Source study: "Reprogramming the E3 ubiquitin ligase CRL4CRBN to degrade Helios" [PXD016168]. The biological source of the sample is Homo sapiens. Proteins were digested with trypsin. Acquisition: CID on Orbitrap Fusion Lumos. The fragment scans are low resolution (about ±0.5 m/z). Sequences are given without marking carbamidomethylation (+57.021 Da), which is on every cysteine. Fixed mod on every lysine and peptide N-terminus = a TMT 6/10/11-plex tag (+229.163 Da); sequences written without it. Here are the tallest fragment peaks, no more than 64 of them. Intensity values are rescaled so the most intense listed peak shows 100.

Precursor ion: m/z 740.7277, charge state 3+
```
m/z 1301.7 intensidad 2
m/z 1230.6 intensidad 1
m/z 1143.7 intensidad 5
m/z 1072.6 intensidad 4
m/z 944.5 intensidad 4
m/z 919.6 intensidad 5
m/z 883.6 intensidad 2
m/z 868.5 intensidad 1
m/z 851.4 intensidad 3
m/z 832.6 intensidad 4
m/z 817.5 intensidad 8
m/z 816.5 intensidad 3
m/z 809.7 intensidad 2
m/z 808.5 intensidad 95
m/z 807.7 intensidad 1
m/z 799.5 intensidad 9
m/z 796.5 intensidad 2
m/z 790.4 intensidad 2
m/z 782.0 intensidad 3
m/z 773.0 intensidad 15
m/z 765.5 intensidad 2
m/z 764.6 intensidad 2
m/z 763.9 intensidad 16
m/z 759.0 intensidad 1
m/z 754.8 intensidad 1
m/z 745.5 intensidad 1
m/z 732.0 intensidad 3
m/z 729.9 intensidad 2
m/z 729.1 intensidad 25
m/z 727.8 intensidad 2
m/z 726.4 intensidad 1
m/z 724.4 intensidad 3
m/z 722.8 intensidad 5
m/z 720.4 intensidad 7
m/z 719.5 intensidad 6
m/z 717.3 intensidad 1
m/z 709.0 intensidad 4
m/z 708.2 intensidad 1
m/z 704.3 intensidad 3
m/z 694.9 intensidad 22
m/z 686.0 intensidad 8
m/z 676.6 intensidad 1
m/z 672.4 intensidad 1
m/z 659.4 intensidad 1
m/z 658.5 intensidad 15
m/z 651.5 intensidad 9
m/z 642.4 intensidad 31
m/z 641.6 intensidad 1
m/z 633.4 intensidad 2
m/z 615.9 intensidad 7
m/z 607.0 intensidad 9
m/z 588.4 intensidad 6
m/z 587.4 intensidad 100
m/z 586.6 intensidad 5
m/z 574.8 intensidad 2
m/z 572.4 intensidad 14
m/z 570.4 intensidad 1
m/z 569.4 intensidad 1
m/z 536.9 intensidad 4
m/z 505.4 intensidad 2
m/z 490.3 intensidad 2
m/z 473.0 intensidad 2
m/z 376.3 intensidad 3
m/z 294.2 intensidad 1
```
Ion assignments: 376.3 is y1 +K | 587.4 is y3 +PN | 658.5 is y4 +A | 832.6 is y6 +SS | 919.6 is y7 +S | 574.8 is y10^2 +ASA | 944.5 is b6 | 1072.6 is b7 +Q | 1143.7 is b8 +A | 572.4 is b8^2 | 615.9 is b9^2 +S | 1301.7 is b10 +A | 651.5 is b10^2 | 694.9 is b11^2 +S | 782.0 is b13^2 +SS | 817.5 is b14^2 +A | 799.5 is b5-NH3 | 607.0 is b9-H2O^2 | 642.4 is b10-H2O^2 | 686.0 is b11-H2O^2 | 773.0 is b13-H2O^2 | 808.5 is b14-H2O^2 | 588.4 is y3 M+1 | 659.4 is y4 M+1
First choice: IMDQVQQASASSSAPNK
Match confidence: near certain, 99%
Modifications: only the fixed ones
Molecular formula: C87[13C]8H160N24[15N]2O32S
Theoretical neutral mass: 2219.1622 Da
Backbone bonds with an ion: 9 of 16
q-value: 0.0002
Species: Homo sapiens